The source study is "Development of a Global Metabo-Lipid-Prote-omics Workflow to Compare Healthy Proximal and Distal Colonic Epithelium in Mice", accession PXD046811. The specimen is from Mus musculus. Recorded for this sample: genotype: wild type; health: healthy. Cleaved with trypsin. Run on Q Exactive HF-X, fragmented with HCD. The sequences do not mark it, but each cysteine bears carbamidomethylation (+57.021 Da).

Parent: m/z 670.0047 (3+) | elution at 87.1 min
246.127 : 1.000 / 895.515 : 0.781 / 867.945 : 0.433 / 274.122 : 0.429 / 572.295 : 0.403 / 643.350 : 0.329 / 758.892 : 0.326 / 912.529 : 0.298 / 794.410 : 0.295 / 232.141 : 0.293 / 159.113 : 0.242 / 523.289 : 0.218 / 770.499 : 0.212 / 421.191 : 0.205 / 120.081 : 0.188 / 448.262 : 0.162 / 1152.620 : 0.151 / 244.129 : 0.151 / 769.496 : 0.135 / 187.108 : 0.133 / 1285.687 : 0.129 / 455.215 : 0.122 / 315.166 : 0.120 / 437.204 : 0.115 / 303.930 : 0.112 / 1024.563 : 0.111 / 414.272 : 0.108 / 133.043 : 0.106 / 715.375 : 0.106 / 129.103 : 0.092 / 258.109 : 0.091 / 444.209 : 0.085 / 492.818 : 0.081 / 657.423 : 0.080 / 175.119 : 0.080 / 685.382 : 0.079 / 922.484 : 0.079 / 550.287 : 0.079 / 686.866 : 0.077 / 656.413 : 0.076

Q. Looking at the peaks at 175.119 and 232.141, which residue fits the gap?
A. A gap of 57.022 fits glycine (G), residue mass 57.021.

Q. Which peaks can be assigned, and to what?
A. imm F at 120.081 | a1 at 133.043 | y1 at 175.119 | y2 at 232.141 | a2 at 246.127 | b2 at 274.122 | b3 at 421.191 | y11(2+) at 643.350 | y12(2+) at 686.866 | y13(2+) at 715.375 | y14(2+) at 758.892 | y15(2+) at 794.410 | y16(2+) at 867.945 | y8 at 912.529 | y11 at 1285.687

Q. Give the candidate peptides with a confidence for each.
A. CLFASGSPFEPVKLQDGR (0.99)

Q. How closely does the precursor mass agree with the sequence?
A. Theory gives m/z 670.0034; the error is then +1.9 ppm.

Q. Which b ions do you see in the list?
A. b2 and b3.

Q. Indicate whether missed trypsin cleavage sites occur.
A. n = 1; after K13.

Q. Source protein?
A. NAD-dependent malic enzyme, mitochondrial (Me2, Q99KE1), residues 441 to 458.